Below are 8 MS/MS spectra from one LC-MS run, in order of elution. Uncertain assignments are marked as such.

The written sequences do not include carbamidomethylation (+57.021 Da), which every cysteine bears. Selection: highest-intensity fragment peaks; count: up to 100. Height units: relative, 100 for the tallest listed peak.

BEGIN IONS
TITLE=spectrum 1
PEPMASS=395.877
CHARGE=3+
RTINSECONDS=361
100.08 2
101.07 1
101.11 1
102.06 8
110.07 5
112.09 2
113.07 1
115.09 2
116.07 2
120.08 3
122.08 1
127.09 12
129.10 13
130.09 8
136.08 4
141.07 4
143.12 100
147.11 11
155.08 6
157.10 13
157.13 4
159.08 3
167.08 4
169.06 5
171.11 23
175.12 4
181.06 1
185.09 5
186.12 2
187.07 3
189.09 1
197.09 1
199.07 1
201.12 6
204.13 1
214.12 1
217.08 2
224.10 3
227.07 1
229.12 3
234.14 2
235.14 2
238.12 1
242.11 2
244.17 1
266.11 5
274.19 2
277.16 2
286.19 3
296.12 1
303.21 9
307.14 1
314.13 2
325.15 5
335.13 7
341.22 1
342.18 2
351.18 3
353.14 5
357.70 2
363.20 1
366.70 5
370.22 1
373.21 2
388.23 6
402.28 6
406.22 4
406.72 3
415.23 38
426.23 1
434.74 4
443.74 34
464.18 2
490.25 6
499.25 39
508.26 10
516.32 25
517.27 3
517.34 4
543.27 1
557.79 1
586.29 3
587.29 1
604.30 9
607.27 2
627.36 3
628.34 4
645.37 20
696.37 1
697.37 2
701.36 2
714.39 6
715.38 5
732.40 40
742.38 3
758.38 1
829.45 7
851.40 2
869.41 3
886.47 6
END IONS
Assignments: 101.11: imm(K) | 102.06: imm(E) | 112.09: imm(R-NH3) | 127.09: int GP-CO | 129.10: y1-H2O | 130.09: y1-NH3 | 143.12: a2 | 147.11: y1 | 155.08: int GP | 157.10: int PS-CO | 159.08: int EG-CO | 167.08: int PS-H2O | 169.06: int EG-H2O | 171.11: b2 | 185.09: int PS | 186.12: int NV-CO | 187.07: int EG | 189.09: int SE-CO | 199.07: int SE-H2O | 201.12: int VE-CO | 214.12: int NV | 217.08: int SE | 224.10: int GPS-H2O | 229.12: int VE | 242.11: int GPS | 286.19: y2-NH3 | 303.21: y2 | 357.70: y6-H2O(2+) | 366.70: y6(2+) | 370.22: int NVR | 402.28: y3 | 406.22: y7-H2O(2+) | 406.72: y7-NH3(2+) | 415.23: y7(2+) | 434.74: y8-H2O(2+) | 443.74: y8(2+) | 499.25: y9-H2O(2+) | 508.26: y9(2+) | 516.32: y4 | 557.79: y10(2+) | 627.36: y5-H2O | 628.34: y5-NH3 | 645.37: y5 | 714.39: y6-H2O | 715.38: y6-NH3 | 732.40: y6 | 829.45: y7 | 886.47: y8
Rank 1: AVEGPSENVRK
ID confidence: 90%
Theoretical neutral mass: 1184.6149 Da; Intensity explained: 79%

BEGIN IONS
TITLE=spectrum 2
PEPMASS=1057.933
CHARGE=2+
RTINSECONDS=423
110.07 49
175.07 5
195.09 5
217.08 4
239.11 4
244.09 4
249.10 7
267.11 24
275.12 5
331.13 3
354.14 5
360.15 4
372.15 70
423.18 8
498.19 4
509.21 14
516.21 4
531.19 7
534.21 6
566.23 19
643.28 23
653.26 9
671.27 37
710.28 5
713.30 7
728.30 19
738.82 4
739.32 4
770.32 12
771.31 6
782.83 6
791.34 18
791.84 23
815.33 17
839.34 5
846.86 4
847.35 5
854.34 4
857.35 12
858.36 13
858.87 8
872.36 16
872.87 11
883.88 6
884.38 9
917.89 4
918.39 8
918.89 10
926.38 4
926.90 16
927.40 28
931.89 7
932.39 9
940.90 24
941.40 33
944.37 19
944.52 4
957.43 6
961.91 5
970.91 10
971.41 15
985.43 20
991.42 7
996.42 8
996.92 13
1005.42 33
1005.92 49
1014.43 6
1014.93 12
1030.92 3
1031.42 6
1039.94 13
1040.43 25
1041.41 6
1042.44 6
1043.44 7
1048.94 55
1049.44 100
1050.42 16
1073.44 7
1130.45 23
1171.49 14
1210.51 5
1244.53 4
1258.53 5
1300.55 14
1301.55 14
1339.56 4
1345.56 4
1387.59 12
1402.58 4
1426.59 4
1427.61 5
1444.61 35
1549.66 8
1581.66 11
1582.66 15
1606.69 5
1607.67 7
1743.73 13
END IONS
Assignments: 110.07: imm(H) | 175.07: b2 | 195.09: int HG | 217.08: y2-H2O | 239.11: int HE-CO | 244.09: b3-H2O | 249.10: int HE-H2O | 267.11: int HE | 275.12: int HH | 331.13: b4-H2O | 354.14: y3-H2O | 360.15: int SSGQ | 372.15: y3 | 509.21: y4 | 516.21: b6-H2O | 534.21: b6 | 566.23: y5 | 643.28: a7 | 653.26: b7-H2O | 671.27: b7 | 710.28: b8-H2O | 713.30: y6 | 728.30: b8 | 770.32: y7 | 791.34: y16(2+) | 791.84: y16(2+) M+1 | 815.33: b9 | 839.34: y8-H2O | 846.86: y17-NH3(2+) | 847.35: y17-NH3(2+) M+1 | 854.34: b10-H2O | 857.35: y8 | 858.36: y8 M+1 | 883.88: y18(2+) | 884.38: y18(2+) M+1 | 918.39: y19-H2O(2+) | 918.89: y19-H2O(2+) M+1 | 926.38: y9-H2O | 927.40: y19(2+) | 931.89: b20-H2O(2+) | 932.39: b20-NH3(2+) | 940.90: b20(2+) | 941.40: b20(2+) M+1 | 961.91: y20-H2O(2+) | 970.91: y20(2+) | 971.41: y20(2+) M+1 | 985.43: b11 | 996.42: b21-H2O(2+) | 996.92: b21-H2O(2+) M+1 | 1005.42: b21(2+) | 1005.92: y21-NH3(2+) | 1014.43: y21(2+) | 1014.93: y21(2+) M+1 | 1048.94: prec-H2O(2+) | 1049.44: prec-NH3(2+) | 1130.45: y11 | 1171.49: b13 | 1258.53: b14 | 1300.55: y13 | 1301.55: y13 M+1 | 1345.56: b15 | 1387.59: y14 | 1402.58: b16 | 1426.59: y15-H2O | 1427.61: y15-H2O M+1 | 1444.61: y15 | 1549.66: b17 | 1581.66: y16 | 1582.66: y16 M+1 | 1743.73: b19
Rank 1: SSSSGQHGSGLGESSGFGHHES
ID confidence: 90%
Theoretical neutral mass: 2113.8686 Da; Intensity explained: 82%

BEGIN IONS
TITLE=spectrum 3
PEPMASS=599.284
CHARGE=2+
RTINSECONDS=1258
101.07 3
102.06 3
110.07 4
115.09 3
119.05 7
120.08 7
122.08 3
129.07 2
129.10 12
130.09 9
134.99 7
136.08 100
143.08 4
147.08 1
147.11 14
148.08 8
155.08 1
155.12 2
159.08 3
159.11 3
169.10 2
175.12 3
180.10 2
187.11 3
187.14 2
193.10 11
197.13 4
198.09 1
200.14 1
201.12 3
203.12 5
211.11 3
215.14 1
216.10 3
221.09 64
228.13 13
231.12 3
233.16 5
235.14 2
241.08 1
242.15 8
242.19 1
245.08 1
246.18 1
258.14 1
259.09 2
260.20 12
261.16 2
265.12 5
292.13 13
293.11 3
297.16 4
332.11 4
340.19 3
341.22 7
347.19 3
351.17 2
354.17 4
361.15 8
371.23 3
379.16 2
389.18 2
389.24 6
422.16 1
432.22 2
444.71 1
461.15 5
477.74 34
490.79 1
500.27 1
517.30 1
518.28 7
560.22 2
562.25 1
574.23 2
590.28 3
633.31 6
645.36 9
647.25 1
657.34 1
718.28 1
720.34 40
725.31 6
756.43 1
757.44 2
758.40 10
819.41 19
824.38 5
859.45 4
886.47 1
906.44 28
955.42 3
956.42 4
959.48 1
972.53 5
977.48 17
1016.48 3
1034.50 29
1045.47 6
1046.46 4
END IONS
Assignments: 101.07: int GA-CO | 102.06: imm(E) | 129.07: int GA | 129.10: y1-H2O | 130.09: y1-NH3 | 136.08: imm(Y) | 147.11: y1 | 159.08: int AS | 159.11: int SV-CO | 169.10: int SV-H2O | 187.11: int SV | 193.10: a2 | 198.09: int GAS-H2O | 216.10: int GAS | 221.09: b2 | 241.08: int EE-H2O | 242.19: y2-H2O | 245.08: int DE | 258.14: int ASV | 259.09: int EE | 260.20: y2 | 292.13: b3 | 332.11: int SDE | 351.17: a4 | 361.15: b4-H2O | 371.23: y3-H2O | 379.16: b4 | 389.24: y3 | 444.71: y8-H2O(2+) | 461.15: int SDEE | 500.27: y4-H2O | 518.28: y4 | 590.28: prec-H2O(2+) | 633.31: y5 | 720.34: y6 | 819.41: y7 | 906.44: y8 | 977.48: y9 | 1016.48: y10-H2O | 1034.50: y10
Rank 1: YGASVSDEELK
ID confidence: 99%
Theoretical neutral mass: 1196.5561 Da; Intensity explained: 65%

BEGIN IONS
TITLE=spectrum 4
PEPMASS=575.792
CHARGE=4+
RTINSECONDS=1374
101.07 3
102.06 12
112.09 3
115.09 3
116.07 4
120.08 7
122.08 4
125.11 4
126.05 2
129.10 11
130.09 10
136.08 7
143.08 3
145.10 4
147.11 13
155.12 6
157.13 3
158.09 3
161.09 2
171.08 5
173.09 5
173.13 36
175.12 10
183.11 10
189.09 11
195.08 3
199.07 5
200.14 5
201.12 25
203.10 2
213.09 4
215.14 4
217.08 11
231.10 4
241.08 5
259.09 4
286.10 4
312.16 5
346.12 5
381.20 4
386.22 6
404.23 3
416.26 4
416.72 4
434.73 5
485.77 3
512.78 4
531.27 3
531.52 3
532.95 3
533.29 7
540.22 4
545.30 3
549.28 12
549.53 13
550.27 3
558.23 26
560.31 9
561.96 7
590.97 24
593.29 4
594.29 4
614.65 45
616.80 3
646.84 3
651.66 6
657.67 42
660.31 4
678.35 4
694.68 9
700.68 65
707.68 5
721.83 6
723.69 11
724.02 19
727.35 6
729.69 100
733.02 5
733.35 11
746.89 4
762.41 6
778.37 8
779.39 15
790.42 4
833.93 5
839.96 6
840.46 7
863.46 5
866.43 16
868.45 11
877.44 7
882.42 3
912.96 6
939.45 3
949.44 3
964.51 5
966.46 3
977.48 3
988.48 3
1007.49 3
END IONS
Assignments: 102.06: imm(E) | 112.09: imm(R-NH3) | 115.09: int AA-CO | 143.08: int AA | 158.09: y1-NH3 | 173.13: a2 | 175.12: y1 | 183.11: b2-H2O | 189.09: int SE-CO | 199.07: int SE-H2O | 201.12: b2 | 217.08: int SE | 231.10: int EE-CO | 241.08: int EE-H2O | 259.09: int EE | 312.16: b3-H2O | 346.12: int SEE | 416.26: y4 | 434.73: y8(2+) | 512.78: y9(2+) | 532.95: y14(3+) | 545.30: y5 | 561.96: y15(3+) | 590.97: y16(3+) | 614.65: y17(3+) | 646.84: y11-NH3(2+) | 657.67: y18(3+) | 700.68: y19(3+) | 729.69: y20(3+) | 746.89: y13-NH3(2+) | 790.42: y14-NH3(2+) | 833.93: y15-NH3(2+) | 868.45: y8 | 877.44: y16-NH3(2+) | 912.96: y17-NH3(2+) | 977.48: y18-NH3(2+)
Rank 1: LSEEASSSSIRERPPEEVAAR
ID confidence: 99%
Theoretical neutral mass: 2299.1404 Da; Intensity explained: 56%

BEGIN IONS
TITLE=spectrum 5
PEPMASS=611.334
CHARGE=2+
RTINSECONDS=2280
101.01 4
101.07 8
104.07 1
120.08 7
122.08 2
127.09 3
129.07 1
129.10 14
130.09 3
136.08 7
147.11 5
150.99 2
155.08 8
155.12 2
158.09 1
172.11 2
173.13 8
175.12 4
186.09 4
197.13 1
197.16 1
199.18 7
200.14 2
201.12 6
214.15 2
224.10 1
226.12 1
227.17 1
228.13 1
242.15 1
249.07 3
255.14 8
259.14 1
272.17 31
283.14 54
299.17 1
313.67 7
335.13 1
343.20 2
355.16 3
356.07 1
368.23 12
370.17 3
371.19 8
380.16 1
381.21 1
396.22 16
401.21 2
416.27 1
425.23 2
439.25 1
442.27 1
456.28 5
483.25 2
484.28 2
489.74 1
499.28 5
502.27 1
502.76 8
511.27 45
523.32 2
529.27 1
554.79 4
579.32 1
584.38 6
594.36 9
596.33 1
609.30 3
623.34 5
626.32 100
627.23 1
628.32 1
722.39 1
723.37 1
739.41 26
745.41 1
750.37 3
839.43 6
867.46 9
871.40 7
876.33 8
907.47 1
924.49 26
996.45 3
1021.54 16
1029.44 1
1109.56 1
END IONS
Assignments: 101.07: imm(Q) | 127.09: int PG-CO | 155.08: int PG | 158.09: y1-NH3 | 173.13: a2 | 175.12: y1 | 186.09: int GQ | 201.12: b2 | 214.15: int QL-CO | 226.12: int PQ | 242.15: int QL | 255.14: y2-NH3 | 272.17: y2 | 283.14: int PGQ | 299.17: int GQL | 313.67: y5(2+) | 355.16: int PQE | 370.17: int SPGQ | 396.22: int PGQL | 401.21: y3 | 425.23: y7-H2O(2+) | 483.25: b5 | 502.27: y9-H2O(2+) | 502.76: y9-NH3(2+) | 511.27: y9(2+) | 529.27: y4 | 554.79: y10(2+) | 596.33: b6 | 609.30: y5-NH3 | 626.32: y5 | 739.41: y6 | 867.46: y7 | 907.47: y8-NH3 | 924.49: y8 | 1021.54: y9
Rank 1: LSPGQLPQEPR
ID confidence: 99%
Theoretical neutral mass: 1220.6513 Da; Intensity explained: 71%

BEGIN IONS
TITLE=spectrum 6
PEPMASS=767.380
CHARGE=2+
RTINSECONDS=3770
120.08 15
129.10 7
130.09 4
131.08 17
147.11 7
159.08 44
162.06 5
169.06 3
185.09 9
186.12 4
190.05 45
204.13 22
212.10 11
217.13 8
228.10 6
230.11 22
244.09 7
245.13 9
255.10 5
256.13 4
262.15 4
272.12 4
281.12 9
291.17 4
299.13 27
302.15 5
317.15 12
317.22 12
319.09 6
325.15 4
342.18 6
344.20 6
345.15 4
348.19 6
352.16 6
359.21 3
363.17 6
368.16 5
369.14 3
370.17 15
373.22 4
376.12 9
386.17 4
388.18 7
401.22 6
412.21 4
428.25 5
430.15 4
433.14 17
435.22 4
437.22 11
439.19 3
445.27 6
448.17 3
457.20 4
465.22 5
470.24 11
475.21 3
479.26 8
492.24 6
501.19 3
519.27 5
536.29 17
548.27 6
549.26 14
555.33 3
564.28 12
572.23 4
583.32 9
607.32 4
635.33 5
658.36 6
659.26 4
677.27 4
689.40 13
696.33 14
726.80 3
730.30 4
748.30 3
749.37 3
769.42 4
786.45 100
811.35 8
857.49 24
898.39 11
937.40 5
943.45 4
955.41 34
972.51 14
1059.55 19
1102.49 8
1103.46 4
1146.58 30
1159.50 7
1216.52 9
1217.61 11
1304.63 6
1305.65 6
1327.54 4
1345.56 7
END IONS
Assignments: 120.08: imm(F) | 129.10: y1-H2O | 130.09: y1-NH3 | 131.08: a2 | 147.11: y1 | 159.08: b2 | 186.12: y2-H2O | 204.13: y2 | 212.10: b3-H2O | 217.13: int PF-CO | 230.11: b3 | 245.13: int PF | 299.13: b4-H2O | 317.15: b4 | 317.22: y3 | 342.18: int PPF | 370.17: b5-H2O | 388.18: b5 | 428.25: y4-NH3 | 445.27: y4 | 457.20: b6-H2O | 470.24: int PPFQ | 475.21: b6 | 583.32: int PPFQL | 659.26: b8-H2O | 677.27: b8 | 689.40: y6 | 730.30: b9-H2O | 748.30: b9 | 769.42: y7-NH3 | 786.45: y7 | 857.49: y8 | 972.51: y9 | 1059.55: y10 | 1146.58: y11 | 1217.61: y12
Rank 1: SAASASSDAPPFQLGK
ID confidence: 99%
Theoretical neutral mass: 1532.7471 Da; Intensity explained: 53%

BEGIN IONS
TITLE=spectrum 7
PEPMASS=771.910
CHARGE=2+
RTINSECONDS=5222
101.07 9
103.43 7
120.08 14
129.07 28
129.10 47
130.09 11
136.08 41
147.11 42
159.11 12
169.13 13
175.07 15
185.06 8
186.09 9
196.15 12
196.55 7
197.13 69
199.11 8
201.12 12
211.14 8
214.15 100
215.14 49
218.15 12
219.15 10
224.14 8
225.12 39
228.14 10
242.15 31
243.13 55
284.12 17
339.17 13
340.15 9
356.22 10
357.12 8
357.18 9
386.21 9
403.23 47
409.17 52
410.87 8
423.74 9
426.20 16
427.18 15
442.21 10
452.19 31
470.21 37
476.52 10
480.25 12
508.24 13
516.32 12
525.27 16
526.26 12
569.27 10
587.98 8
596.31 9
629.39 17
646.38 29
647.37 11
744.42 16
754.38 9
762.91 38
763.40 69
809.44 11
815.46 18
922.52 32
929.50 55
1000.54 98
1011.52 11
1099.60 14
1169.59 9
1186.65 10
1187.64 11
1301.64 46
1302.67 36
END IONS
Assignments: 101.07: a1 | 129.10: y1-H2O | 130.09: y1-NH3 | 147.11: y1 | 186.09: int AN | 201.12: y2-NH3 | 214.15: a2 | 218.15: y2 | 224.14: b2-H2O | 225.12: b2-NH3 | 228.14: int IN | 242.15: b2 | 339.17: b3-H2O | 340.15: b3-NH3 | 357.18: b3 | 386.21: y4-NH3 | 403.23: y4 | 426.20: b4-H2O | 427.18: b4-NH3 | 516.32: y5 | 525.27: b5-H2O | 526.26: b5-NH3 | 596.31: b6-H2O | 629.39: y6 | 744.42: y7 | 762.91: prec-H2O(2+) | 763.40: prec-NH3(2+) | 815.46: y8 | 929.50: y9 | 1000.54: y10 | 1099.60: y11 | 1186.65: y12
Rank 1: QIDSVANADIINAAK
ID confidence: 99%
Theoretical neutral mass: 1541.8049 Da; Intensity explained: 51%

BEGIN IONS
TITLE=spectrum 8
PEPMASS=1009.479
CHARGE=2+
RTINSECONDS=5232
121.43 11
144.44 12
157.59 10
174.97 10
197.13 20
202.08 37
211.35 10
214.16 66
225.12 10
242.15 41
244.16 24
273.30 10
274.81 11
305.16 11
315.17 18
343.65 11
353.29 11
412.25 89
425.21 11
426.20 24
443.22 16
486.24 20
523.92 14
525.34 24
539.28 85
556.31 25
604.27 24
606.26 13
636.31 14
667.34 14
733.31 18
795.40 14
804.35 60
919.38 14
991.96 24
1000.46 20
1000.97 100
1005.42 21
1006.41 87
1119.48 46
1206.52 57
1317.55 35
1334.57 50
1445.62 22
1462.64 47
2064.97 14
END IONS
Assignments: 202.08: int SN | 214.16: a2 | 225.12: b2-NH3 | 242.15: b2 | 315.17: int ISN | 425.21: b4-H2O | 426.20: b4-NH3 | 443.22: b4 | 539.28: b5-NH3 | 556.31: b5 | 604.27: y5 | 667.34: b6-NH3 | 733.31: y6 | 795.40: b7-NH3 | 804.35: y7 | 919.38: y8 | 1000.46: prec-H2O(2+) | 1000.97: prec-NH3(2+) | 1006.41: y9 | 1119.48: y10 | 1206.52: y11 | 1317.55: y12-NH3 | 1334.57: y12 | 1445.62: y13-NH3 | 1462.64: y13
Rank 1: QISNLQQSISDAEQRGEN[Deamidated]
ID confidence: 70%
Close rivals: QISNLQQSISDAEQ[Deamidated]RGEN - 30%

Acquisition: The sample was obtained from Homo sapiens. Sample details: method: Q Exactive, LC-MS/MS. Fragmentation type: HCD.